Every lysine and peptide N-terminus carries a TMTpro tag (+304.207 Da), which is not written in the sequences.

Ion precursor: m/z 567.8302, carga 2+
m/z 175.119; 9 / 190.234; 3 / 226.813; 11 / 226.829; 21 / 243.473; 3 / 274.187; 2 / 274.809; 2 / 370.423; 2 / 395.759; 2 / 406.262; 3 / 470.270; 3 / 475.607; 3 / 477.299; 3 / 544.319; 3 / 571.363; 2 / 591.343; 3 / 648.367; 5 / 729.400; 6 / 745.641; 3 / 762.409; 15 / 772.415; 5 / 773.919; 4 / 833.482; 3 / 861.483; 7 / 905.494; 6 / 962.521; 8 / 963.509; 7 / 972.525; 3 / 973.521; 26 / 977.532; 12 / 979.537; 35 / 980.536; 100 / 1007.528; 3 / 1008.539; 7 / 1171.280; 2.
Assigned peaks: 175.119 = y1 +R; 274.187 = y2 +V; 544.319 = y5 +GNV; 729.400 = y7 +AN; 406.262 = b1 +T; 477.299 = b2 +A; 591.343 = b3 +N; 648.367 = b4 +G; 762.409 = b5 +N; 861.483 = b6 +V; 470.270 = y4-17; 833.482 = a6
Ranking:
  TANGNVVR (0.99)
Modified residues: only the fixed ones
Calculated monoisotopic mass: 1133.6478 Da
Error: -1.7 ppm
Backbone bonds with an ion: 7 of 7
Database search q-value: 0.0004
Order not fixed by the main ion series: none

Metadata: Protease used: trypsin. Instrument: Orbitrap Fusion Lumos.